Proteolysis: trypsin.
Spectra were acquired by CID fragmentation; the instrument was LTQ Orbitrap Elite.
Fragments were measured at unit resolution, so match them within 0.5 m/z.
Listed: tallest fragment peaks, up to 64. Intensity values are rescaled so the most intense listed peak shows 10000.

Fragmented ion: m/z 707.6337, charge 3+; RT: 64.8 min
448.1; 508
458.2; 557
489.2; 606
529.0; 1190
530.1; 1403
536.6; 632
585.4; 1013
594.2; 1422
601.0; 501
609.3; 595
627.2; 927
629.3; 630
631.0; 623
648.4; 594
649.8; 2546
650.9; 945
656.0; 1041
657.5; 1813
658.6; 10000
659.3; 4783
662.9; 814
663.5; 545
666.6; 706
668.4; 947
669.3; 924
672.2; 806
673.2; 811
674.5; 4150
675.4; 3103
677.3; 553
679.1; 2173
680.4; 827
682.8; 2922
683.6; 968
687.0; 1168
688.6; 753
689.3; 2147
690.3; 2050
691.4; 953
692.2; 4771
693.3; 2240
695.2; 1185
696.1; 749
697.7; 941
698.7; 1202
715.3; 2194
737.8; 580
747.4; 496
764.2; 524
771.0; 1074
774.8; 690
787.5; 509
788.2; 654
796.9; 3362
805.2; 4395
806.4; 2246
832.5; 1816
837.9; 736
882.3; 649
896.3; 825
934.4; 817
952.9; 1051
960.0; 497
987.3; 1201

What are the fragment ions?
- y_5, 489.2
- y_6, 656.0
- y_7, 771.0
- y_9^2, 530.1
- y_10^2, 594.2
- y_11^2, 658.6
- y_12^2, 715.3
- y_13^2, 796.9
- y_14^2, 832.5
- y_15^2, 896.3
- y_16^2, 952.9
- b_4, 458.2
- b_5, 529.0
- b_6, 692.2
- b_7, 805.2
- b_8, 934.4
- y_7-98, 673.2
- precursor-98^3, 674.5
- b_6 iso1, 693.3
- b_7 iso1, 806.4

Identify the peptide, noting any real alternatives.
SELQAYIEQC(+57.02)QDS(+79.97)PTSGK
Match probability: 95%
Not ruled out: none

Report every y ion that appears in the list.
y5, y6, y7, y9, y10, y11, y12, y13, y14, y15 and y16.

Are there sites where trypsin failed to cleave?
It has none.